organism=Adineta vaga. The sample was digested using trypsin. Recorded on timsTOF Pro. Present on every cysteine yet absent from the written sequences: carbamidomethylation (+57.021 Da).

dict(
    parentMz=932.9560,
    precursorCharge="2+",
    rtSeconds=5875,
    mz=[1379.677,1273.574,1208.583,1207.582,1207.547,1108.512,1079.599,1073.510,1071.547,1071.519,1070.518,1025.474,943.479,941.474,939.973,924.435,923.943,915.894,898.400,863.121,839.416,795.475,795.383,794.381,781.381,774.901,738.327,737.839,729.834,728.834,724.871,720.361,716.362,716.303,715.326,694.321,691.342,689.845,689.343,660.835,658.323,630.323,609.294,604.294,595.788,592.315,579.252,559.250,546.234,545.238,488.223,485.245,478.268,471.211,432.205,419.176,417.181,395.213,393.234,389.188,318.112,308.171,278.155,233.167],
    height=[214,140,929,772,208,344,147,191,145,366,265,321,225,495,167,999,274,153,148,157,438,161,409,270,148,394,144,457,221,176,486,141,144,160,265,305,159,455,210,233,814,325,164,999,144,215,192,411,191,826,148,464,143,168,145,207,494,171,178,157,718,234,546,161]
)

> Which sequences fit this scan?
1. GMEVAGIHETTFNSIMK - 99%

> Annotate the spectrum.
278.155: y2; 308.171: internal GIH; 318.112: b3; 389.188: b8-H2O++; 417.181: b4; 478.268: y4; 488.223: b5; 545.238: b6; 592.315: y5; 595.788: y10-NH3++; 604.294: y10++; 658.323: b7; 660.835: y11++; 689.343: y12++; 694.321: b13++; 716.362: y13-NH3++; 724.871: y13++; 728.834: b14-H2O++; 737.839: b14++; 794.381: b15++; 795.383: b8; 923.943: parent-H2O++; 924.435: b9; 941.474: y8; 1025.474: b10; 1070.518: y9; 1108.512: b11-H2O; 1207.582: y10; 1208.583: y10 isotope; 1273.574: b12

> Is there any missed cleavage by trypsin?
No missed sites.